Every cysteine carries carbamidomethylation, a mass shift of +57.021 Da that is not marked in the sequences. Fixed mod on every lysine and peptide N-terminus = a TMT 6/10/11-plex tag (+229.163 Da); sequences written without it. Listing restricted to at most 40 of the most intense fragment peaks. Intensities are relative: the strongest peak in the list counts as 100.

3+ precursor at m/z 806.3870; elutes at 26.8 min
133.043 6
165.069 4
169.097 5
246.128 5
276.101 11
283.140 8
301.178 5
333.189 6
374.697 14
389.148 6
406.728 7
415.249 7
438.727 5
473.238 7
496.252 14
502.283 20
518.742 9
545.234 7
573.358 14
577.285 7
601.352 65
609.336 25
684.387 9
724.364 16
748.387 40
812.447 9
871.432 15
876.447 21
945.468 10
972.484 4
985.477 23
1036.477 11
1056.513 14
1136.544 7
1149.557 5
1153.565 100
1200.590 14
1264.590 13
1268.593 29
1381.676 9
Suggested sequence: GQSVM(+15.99)QCIDPANFDIYTGR
Match confidence: confident, 99%
Alternatives: none close
PTMs: oxidation on M5; Chemical formula: C100[13C]4H162N27[15N]O34S2; Error: +1.5 ppm; Matched intensity: 89%; Bond coverage: 15 of 18; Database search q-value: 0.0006; From protein: Uncharacterized protein (CHLRE_07g321400v5, A0A2K3DJ22); Location: 1241-1259; Organism: Chlamydomonas reinhardtii; Residues the ladder does not order: G1-Q2, T17-R19
Peak annotations:
133.043 6 C(cam) immonium
165.069 4 ?
169.097 5 PA internal
246.128 5 ?
276.101 11 M(+15.99)Q internal
283.140 8 PAN internal
301.178 5 ?
333.189 6 y3
374.697 14 ?
389.148 6 CID internal
406.728 7 ?
415.249 7 b2
438.727 5 ?
473.238 7 ?
496.252 14 y4
502.283 20 b3
518.742 9 ?
545.234 7 PANFD internal
573.358 14 a4
577.285 7 y10++
601.352 65 b4
609.336 25 y5
684.387 9 b5-CH4SO
724.364 16 y6
748.387 40 b5
812.447 9 b6-CH4SO
871.432 15 y7
876.447 21 b6
945.468 10 ?
972.484 4 b7-CH4SO
985.477 23 y8
1036.477 11 b7
1056.513 14 y9
1136.544 7 y10-NH3
1149.557 5 b8
1153.565 100 y10
1200.590 14 b9-CH4SO
1264.590 13 b9
1268.593 29 y11
1381.676 9 y12

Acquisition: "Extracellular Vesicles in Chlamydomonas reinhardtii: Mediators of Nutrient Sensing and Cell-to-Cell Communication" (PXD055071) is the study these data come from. organism=Chlamydomonas reinhardtii. Conditions of this sample: material: extracellular vesicles from culture medium. Peptides were produced with trypsin as the protease. Data were collected with HCD fragmentation on Orbitrap Fusion.